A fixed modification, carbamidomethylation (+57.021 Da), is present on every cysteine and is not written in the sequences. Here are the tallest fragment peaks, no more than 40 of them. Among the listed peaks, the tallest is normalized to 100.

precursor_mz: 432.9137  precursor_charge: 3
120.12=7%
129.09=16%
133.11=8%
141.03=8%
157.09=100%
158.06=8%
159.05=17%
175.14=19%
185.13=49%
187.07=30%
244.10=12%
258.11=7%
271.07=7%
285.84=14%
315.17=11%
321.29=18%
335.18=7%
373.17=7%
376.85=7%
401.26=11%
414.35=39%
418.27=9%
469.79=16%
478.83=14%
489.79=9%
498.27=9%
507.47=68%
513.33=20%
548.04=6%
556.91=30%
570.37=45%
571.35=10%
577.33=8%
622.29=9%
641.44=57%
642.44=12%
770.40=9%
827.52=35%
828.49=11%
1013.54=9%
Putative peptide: ALVGEGEAGPLKR 0.99
Calculated mass: 1295.7197 Da
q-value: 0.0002
Measured neutral mass: 1295.719 Da
Order not fixed by the main ion series: A1-L2, P10-K12
Ion assignments:
120.12=7% (?)
129.09=16% (?)
133.11=8% (?)
141.03=8% (?)
157.09=100% (a2 or y1-H2O)
158.06=8% (?)
159.05=17% (?)
175.14=19% (y1)
185.13=49% (b2)
187.07=30% (?)
244.10=12% (?)
258.11=7% (?)
271.07=7% (?)
285.84=14% (y5++)
315.17=11% (?)
321.29=18% (y6++)
335.18=7% (?)
373.17=7% (?)
376.85=7% (y7-H2O++)
401.26=11% (?)
414.35=39% (y8++)
418.27=9% (?)
469.79=16% (y9-H2O++)
478.83=14% (y9++)
489.79=9% (?)
498.27=9% (?)
507.47=68% (y10++)
513.33=20% (y4)
548.04=6% (y11-H2O++)
556.91=30% (y11++)
570.37=45% (y5)
571.35=10% (y5 M+1)
577.33=8% (?)
622.29=9% (?)
641.44=57% (y6)
642.44=12% (y6 M+1)
770.40=9% (y7)
827.52=35% (y8)
828.49=11% (y8 M+1)
1013.54=9% (y10)

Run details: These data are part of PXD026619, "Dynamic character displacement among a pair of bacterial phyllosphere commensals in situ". Organisms in this study: Rhizobium sp. Leaf68 and Sphingomonas sp. Leaf257. Proteins were subjected to digestion with trypsin. Spectra were acquired by HCD fragmentation; the instrument was Orbitrap Fusion. The fragment scans are low resolution (about ±0.5 m/z).